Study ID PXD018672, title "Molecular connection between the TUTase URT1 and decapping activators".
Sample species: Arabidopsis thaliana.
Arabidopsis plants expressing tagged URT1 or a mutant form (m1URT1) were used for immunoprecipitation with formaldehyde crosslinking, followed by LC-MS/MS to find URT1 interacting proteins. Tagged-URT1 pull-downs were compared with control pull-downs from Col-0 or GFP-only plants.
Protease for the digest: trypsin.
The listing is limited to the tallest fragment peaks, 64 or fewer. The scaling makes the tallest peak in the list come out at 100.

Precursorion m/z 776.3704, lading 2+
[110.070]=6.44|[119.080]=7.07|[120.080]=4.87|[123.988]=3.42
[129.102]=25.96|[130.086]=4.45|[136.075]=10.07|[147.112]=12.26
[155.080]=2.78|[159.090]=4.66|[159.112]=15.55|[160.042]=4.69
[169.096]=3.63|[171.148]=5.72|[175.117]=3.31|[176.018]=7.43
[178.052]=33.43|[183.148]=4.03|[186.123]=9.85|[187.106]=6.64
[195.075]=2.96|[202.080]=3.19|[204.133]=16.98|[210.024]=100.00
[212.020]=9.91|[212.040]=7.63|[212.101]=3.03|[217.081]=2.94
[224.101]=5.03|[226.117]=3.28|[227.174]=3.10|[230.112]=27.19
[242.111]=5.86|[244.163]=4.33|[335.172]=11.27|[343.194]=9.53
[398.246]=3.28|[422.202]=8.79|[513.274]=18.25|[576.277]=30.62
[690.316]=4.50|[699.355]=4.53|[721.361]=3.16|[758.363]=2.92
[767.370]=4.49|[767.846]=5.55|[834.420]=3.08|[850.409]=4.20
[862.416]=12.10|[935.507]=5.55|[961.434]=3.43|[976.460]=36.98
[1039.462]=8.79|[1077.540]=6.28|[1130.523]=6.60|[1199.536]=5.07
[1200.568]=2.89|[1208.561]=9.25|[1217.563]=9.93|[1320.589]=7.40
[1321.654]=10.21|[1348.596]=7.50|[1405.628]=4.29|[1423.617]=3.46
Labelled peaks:
y1-H2O 129.102
y1-NH3 130.086
immonium Y 136.075
y1 147.112
immonium W 159.090
y2-H2O 186.123
y2-NH3 187.106
y2 204.133
internal PGS-H2O 224.101
internal PGS 242.111
y3 335.172
b3 398.246
y4 422.202
b4 513.274
y6 576.277
y7 690.316
b5 699.355
prec-H2O²⁺ 767.370
prec-NH3²⁺ 767.846
a6 834.420
b6 862.416
b7 976.460
y9 1039.462
b9 1130.523
b10-H2O 1199.536
b10 1217.563
b11 1348.596
b12 1405.628
Ranked matches:
- RLQDWYNPGSMGK (confident, 99%)
Mods: none; Theoretical neutral mass: 1550.7300 Da; Error: -2.4 ppm; Share of listed intensity explained: 46%; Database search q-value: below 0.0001; Protein match: Photosystem I chlorophyll a/b-binding protein 3-1, chloroplastic (LHCA3, Q9SY97); Species: Arabidopsis thaliana; Precursor neutral mass: 1550.726 Da; Order taken from the database: R1-Q3, P8-G9